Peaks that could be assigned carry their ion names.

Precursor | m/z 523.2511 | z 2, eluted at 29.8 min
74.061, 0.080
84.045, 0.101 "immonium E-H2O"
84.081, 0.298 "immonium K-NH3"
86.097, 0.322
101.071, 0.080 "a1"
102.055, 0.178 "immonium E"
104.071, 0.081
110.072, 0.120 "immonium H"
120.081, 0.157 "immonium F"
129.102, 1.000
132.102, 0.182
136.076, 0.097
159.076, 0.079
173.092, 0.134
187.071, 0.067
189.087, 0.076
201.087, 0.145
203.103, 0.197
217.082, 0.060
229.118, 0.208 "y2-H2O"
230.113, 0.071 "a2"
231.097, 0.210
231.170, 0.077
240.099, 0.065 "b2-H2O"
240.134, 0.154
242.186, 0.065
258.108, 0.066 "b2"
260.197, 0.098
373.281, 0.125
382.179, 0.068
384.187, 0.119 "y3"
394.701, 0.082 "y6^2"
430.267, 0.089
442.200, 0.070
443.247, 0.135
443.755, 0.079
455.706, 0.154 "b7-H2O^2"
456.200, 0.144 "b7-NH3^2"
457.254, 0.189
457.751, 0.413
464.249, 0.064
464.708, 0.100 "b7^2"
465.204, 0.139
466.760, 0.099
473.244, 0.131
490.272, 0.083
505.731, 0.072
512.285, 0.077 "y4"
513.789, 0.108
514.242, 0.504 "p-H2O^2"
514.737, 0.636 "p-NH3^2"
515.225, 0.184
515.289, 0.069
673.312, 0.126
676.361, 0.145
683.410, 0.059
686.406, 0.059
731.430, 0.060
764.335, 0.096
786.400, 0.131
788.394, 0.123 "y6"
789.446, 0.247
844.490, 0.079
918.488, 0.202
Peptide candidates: {"QEFEKHEV": "highly likely, 90%"}
Mods: none
Theoretical neutral mass: 1044.4876 Da
Intensity explained: 34%
Protein's organism: Homo sapiens
Observed mass: 1044.488 Da
Residues the ladder does not order: Q1-E2, F3-E4, H6-E7
Probably co-isolated: GEKDKDLKL (2+), giving 132.102 is y1 | 187.071 is b2 | 260.197 is y2 | 373.281 is y3 | 673.312 is b6 | 731.430 is y6 | 786.400 is b7

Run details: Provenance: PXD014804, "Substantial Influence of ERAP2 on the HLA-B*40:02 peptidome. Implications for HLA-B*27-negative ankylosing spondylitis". The sample was sourced from Homo sapiens. Experimental condition: strain: HMy2.C1R transfected with HLA-B*40:02; material: B lymphoblastoid cells; extract: HLA class I-bound peptides (W6/32 immunoaffinity, acid elution). These peptides were analyzed without prior protease digestion. Run on Q Exactive, fragmented with HCD.